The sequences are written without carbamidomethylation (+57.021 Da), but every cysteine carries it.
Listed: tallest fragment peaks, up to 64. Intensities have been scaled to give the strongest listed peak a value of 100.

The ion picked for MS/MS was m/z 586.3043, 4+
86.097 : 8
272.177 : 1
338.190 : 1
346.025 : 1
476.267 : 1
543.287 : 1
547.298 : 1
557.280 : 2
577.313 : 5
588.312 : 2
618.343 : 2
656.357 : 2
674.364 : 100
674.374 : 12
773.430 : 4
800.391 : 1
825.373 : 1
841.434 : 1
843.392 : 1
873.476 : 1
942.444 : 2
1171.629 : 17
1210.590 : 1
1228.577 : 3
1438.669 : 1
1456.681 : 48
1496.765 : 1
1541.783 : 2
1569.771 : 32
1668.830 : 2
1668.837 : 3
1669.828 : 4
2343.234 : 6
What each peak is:
| m/z | ion |
|---|---|
| 476.267 | y4 |
| 577.313 | y5 |
| 674.364 | y6 |
| 773.430 | y7 |
| 942.444 | b8 |
| 1228.577 | b11 |
| 1456.681 | b13 |
| 1569.771 | b14 |
| 1668.837 | b15 |
| 656.357 | y6-H2O |
| 825.373 | b7-H2O |
| 1438.669 | b13-H2O |
| 1541.783 | a14 |
| 86.097 | immonium L/I |
| 1669.828 | b15 isotope |
Best hit: FGERDHTVGTQIDIVPTIMGR
Estimated probability: 90%
Modifications: none | Molecular formula: C101H164N30O32S | Intensity explained: 79% | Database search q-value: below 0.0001 | Stretches of unproven order: F1-V8, G9-Q11, I12-D13, I18-R21

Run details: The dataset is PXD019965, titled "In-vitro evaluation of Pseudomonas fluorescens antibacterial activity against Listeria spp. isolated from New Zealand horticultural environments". Species of origin: Pseudomonas fluorescens. Recorded for this sample: material: cells; medium: BHI broth; time: 24 h growth; extract: whole-cell lysate, tryptic digest. The protease used was trypsin. Acquisition was done on TripleTOF 6600.